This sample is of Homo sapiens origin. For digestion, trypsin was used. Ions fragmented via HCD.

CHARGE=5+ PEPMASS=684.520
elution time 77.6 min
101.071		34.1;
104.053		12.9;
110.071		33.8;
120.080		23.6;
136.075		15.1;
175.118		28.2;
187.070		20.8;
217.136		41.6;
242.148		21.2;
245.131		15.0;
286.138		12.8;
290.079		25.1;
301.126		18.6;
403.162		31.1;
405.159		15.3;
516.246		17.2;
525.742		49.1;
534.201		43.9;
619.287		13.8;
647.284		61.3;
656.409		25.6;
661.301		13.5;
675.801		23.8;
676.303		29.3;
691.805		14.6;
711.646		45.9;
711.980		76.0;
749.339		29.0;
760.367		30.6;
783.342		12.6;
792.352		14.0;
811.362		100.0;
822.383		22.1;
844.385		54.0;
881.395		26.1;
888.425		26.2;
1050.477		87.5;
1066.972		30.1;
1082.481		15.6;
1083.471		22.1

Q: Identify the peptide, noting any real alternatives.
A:
1) MLC[Carbamidomethyl]EILQVGELPNEGRNDYHPMFFTHDR: firm

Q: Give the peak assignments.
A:
811.362,y20 3+
1050.477,y8
711.980,y17 3+ iso1
647.284,b5
844.385,y21 3+
525.742,y8 2+
711.646,y17 3+
534.201,b4
217.136,a2
101.071,imm Q
110.071,imm H
403.162,LC[Carbamidomethyl]E internal
760.367,b6
1066.972,y17 2+
676.303,y10 2+ iso1
749.339,y18 3+
175.118,y1
888.425,b7
290.079,C[Carbamidomethyl]E internal
675.801,y10 2+
120.080,imm F
822.383,y6
242.148,LQ internal
187.070,GE internal
301.126,YH internal
516.246,LC[Carbamidomethyl]EI internal
405.159,b3
136.075,imm Y
245.131,b2
792.352,y19 3+
619.287,a5
104.053,imm M
286.138,VGE internal